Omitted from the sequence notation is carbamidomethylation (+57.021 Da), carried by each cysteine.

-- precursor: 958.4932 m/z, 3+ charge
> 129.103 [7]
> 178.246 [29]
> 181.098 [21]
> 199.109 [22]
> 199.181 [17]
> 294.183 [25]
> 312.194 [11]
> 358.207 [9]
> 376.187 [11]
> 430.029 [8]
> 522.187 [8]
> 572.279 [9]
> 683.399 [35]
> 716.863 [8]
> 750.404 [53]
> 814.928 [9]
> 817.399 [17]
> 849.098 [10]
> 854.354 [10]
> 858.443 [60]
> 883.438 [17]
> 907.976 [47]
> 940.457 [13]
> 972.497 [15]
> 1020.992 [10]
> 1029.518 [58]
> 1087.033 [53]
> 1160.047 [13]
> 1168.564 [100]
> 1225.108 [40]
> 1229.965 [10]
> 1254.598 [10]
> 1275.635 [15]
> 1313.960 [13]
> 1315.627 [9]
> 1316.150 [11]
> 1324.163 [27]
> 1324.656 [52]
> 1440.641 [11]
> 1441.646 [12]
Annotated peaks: 683.399 y6, 750.404 y14²⁺, 814.928 y15²⁺, 858.443 y16²⁺, 907.976 y17²⁺, 972.497 y18²⁺, 1029.518 y19²⁺, 1087.033 y20²⁺, 1168.564 y21²⁺, 1225.108 y22²⁺, 1275.635 y23²⁺, 1324.163 y24²⁺, 1160.047 y21-NH3²⁺, 199.181 a2, 181.098 int PT-H2O, 199.109 int PT, 294.183 int LPT-H2O, 312.194 int LPT, 522.187 int YDNE, 1324.656 y24²⁺ M+1
Best candidate: LLPTIYDNEVSEPVGSLFTDARPSPR 90%
Matched intensity: 74%
Backbone bonds with an ion: 12 of 25
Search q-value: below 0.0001
Protein match: peroxidase (skpo-3, H2KZ53)
Residues: 490-515
Taxon: Caenorhabditis elegans
Observed mass: 2872.458 Da

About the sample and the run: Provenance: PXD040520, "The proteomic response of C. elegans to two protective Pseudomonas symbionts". In terms of species, the sample is from Caenorhabditis elegans. About 1,500 worms per replicate were lysed with SDS/guanidinium buffer, sonicated with glass beads, reduced, alkylated and digested by SP3. Label-free DDA HCD nanoLC-MS/MS used a 2 h gradient on a 50 cm C18 column with an Orbitrap Fusion Lumos. Digestion was done with trypsin. Spectra from Orbitrap Fusion Lumos, fragmentation method HCD.